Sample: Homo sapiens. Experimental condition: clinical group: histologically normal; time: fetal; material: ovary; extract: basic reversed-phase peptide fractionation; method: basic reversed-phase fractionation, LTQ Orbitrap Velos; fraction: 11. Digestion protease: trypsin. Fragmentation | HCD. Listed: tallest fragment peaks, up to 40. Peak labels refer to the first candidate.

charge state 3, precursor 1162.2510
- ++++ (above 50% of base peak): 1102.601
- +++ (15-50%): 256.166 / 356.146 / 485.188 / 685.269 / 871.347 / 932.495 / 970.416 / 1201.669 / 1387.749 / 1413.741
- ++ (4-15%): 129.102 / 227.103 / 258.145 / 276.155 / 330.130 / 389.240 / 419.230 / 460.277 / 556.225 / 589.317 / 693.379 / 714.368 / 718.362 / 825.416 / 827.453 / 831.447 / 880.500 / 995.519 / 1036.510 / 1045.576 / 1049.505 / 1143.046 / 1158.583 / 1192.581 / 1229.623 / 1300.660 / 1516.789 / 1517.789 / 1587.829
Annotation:
- y2 +EK, 276.155
- y3 +I, 389.240
- y4 +A, 460.277
- y5 +E, 589.317
- y6 +E, 718.362
- y7 +L, 831.447
- y8 +T, 932.495
- y9 +L, 1045.576
- y10 +G, 1102.601
- y11 +V, 1201.669
- y12 +W, 1387.749
- y13 +E, 1516.789
- y14 +A, 1587.829
- y18^2+, 1036.510
- b3 +AAI, 256.166
- b4 +Y, 419.230
- b7 +DKY, 825.416
- b10 +KEF, 1229.623
- b11 +A, 1300.660
- b12 +I, 1413.741
- b18^2+, 1049.505
- y1-H2O, 129.102
- y2-H2O, 258.145
- int(PE), 227.103
- int(EEA), 330.130
- int(PEE), 356.146
- int(PEEE), 485.188
- int(PEEEA), 556.225
- int(PEEEAE), 685.269
- y13 isotope, 1517.789
ID: AAIYDKYKEFAIPEEEAEWVGLTLEEAIEK (very strong)
Modified residues: none
Chemical formula: C161H242N34O52
Precursor mass error: -0.7 ppm
Bond coverage: 19 of 29
From protein: Large ribosomal subunit protein bL28m (MRPL28, Q13084)
Location: 185-214
Species: Homo sapiens
Precursor neutral mass: 3483.731 Da
Residues whose order the peaks leave open: A1-I3, D5-Y7, K8-F10, P13-E16, E29-K30